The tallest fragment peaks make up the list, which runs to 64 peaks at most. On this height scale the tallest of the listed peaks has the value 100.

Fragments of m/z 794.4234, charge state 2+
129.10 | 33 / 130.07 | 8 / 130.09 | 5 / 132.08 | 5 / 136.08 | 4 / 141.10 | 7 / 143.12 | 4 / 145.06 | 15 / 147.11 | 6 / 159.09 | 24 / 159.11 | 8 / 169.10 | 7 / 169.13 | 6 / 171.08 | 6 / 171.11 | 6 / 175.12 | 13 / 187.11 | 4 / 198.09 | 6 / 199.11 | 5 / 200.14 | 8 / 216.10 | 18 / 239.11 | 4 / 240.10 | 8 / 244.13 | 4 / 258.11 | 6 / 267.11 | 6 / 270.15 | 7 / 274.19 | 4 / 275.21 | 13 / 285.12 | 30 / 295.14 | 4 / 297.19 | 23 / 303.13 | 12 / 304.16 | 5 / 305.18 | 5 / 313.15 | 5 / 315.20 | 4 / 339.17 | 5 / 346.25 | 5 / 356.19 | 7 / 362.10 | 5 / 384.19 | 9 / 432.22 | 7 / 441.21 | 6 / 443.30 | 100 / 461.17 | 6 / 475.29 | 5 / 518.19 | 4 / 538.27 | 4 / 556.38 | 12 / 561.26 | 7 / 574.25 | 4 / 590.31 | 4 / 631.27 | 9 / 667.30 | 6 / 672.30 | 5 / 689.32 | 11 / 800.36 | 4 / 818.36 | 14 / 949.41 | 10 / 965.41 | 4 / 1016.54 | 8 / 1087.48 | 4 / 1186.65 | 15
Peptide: SGASVGIDDMVIPAKK
Reliability: 99%
Other possibilities: -
Modifications: none
Chemical formula: C68H118N18O23S
Calculated monoisotopic mass: 1586.8338 Da
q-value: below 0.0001
Protein match: DNA-directed RNA polymerase subunit beta' (rpoC, B4EYU8)
Protein positions: 635-650
Taxon: Proteus mirabilis
Order taken from the database: S1-G2, G6-V11
Peak annotations:
147.11  y1
275.21  y2
346.25  y3
443.30  y4
556.38  y5
1186.65  y11
145.06  b2
216.10  b3
303.13  b4
129.10  y1-H2O
130.09  y1-NH3
198.09  b3-H2O
285.12  b4-H2O
384.19  b5-H2O
441.21  b6-H2O
141.10  internal-PA-CO
159.11  internal-SV-CO
169.10  internal-PA
187.11  internal-SV
200.14  internal-AK
244.13  internal-SVG
297.19  internal-PAK
362.10  internal-DDM
461.17  internal-DDMV
Probable co-eluting peptide: IGETHEGSATM[Oxidation]DWMEQEQER, charge 3, m/z 794.00; its peaks: b2 171.11, y1 175.12, y2 304.16, y3 432.22, b5 538.27, y4 561.26, y5 689.32, y6 818.36, y7 949.41

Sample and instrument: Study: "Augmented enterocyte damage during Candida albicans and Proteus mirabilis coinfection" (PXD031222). The study's record names Candida albicans and Proteus mirabilis HI4320. Recorded for this sample: strain: HI4320; medium: KBM cell culture medium; treatment: none (unconditioned medium); time: 5 h. Digestion of the proteins employed trypsin. Mass spectrometer used: Q Exactive HF.